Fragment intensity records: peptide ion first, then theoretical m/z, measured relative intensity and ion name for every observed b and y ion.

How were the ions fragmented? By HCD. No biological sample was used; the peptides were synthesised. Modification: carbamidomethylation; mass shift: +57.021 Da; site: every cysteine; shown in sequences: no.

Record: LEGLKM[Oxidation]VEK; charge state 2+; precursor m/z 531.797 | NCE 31
m/z 147.1128 | ab 98.0 | label y1+
m/z 243.1339 | ab 60.0 | label b2+
m/z 276.1554 | ab 13.0 | label y2+
m/z 300.1554 | ab 28.0 | label b3+
m/z 410.7335 | ab 90.0 | label y7++
m/z 413.2395 | ab 8.0 | label b4+
m/z 475.2548 | ab 75.0 | label y8++
m/z 650.3542 | ab 32.0 | label y5+
m/z 787.4382 | ab 11.0 | label b7+
m/z 820.4597 | ab 100.0 | label y7+
m/z 916.4808 | ab 21.0 | label b8+
m/z 949.5023 | ab 24.0 | label y8+

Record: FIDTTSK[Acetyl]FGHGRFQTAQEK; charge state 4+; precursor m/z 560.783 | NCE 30
m/z 147.1128 | ab 11.0 | label y1+
m/z 261.1598 | ab 19.0 | label b2+
m/z 276.1554 | ab 4.0 | label y2+
m/z 376.1867 | ab 5.0 | label b3+
m/z 525.9391 | ab 7.0 | label y13+++
m/z 532.7778 | ab 11.0 | label y9++
m/z 554.9498 | ab 24.0 | label y14+++
m/z 555.6108 | ab 2.0 | label b14+++
m/z 576.2988 | ab 2.0 | label y5+
m/z 588.6323 | ab 35.0 | label y15+++
m/z 589.2934 | ab 6.0 | label b15+++
m/z 601.3073 | ab 9.0 | label y10++
m/z 622.3149 | ab 29.0 | label y16+++
m/z 629.8180 | ab 34.0 | label y11++
m/z 655.6586 | ab 2.0 | label b17+++
m/z 660.6572 | ab 100.0 | label y17+++
m/z 695.3491 | ab 3.0 | label b12++
m/z 698.3519 | ab 11.0 | label y18+++
m/z 703.3522 | ab 57.0 | label y12++
m/z 704.3574 | ab 7.0 | label y6+
m/z 788.4050 | ab 26.0 | label y13++
m/z 831.9210 | ab 56.0 | label y14++
m/z 832.9126 | ab 14.0 | label b14++
m/z 882.4448 | ab 39.0 | label y15++
m/z 883.4365 | ab 10.0 | label b15++
m/z 932.9686 | ab 8.0 | label y16++
m/z 990.4821 | ab 8.0 | label y17++

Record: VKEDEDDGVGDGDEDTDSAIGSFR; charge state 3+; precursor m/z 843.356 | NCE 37
m/z 175.1190 | ab 25.0 | label y1+
m/z 228.1707 | ab 8.0 | label b2+
m/z 322.1874 | ab 10.0 | label y2+
m/z 357.2133 | ab 7.0 | label b3+
m/z 409.2194 | ab 13.0 | label y3+
m/z 466.2408 | ab 100.0 | label y4+
m/z 472.2402 | ab 7.0 | label b4+
m/z 579.3250 | ab 59.0 | label y5+
m/z 601.2828 | ab 5.0 | label b5+
m/z 650.3621 | ab 38.0 | label y6+
m/z 716.3098 | ab 11.0 | label b6+
m/z 737.3940 | ab 77.0 | label y7+
m/z 788.3001 | ab 1.0 | label b15++
m/z 831.3367 | ab 8.0 | label b7+
m/z 852.4210 | ab 47.0 | label y8+
m/z 888.3582 | ab 20.0 | label b8+
m/z 953.4687 | ab 37.0 | label y9+
m/z 987.4266 | ab 17.0 | label b9+
m/z 1044.4480 | ab 3.0 | label b10+
m/z 1060.4247 | ab 2.0 | label b21++
m/z 1068.4956 | ab 29.0 | label y10+
m/z 1159.4750 | ab 5.0 | label b11+
m/z 1197.5382 | ab 10.0 | label y11+
m/z 1216.4965 | ab 2.0 | label b12+
m/z 1312.5652 | ab 3.0 | label y12+
m/z 1331.5233 | ab 5.0 | label b13+
m/z 1369.5867 | ab 4.0 | label y13+
m/z 1460.5659 | ab 2.0 | label b14+
m/z 1541.6350 | ab 3.0 | label y15+
m/z 1575.5929 | ab 1.0 | label b15+

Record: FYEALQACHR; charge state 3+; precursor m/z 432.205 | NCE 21
m/z 175.1190 | ab 3.0 | label y1+
m/z 272.1265 | ab 2.0 | label y4++
m/z 311.1390 | ab 15.0 | label b2+
m/z 312.1779 | ab 3.0 | label y2+
m/z 336.1557 | ab 5.0 | label y5++
m/z 392.6978 | ab 11.0 | label y6++
m/z 428.2163 | ab 21.0 | label y7++
m/z 440.1816 | ab 3.0 | label b3+
m/z 472.2085 | ab 7.0 | label y3+
m/z 492.7376 | ab 100.0 | label y8++
m/z 511.2187 | ab 3.0 | label b4+
m/z 543.2456 | ab 17.0 | label y4+
m/z 574.2693 | ab 62.0 | label y9++
m/z 671.3042 | ab 10.0 | label y5+
m/z 784.3882 | ab 4.0 | label y6+
m/z 855.4254 | ab 3.0 | label y7+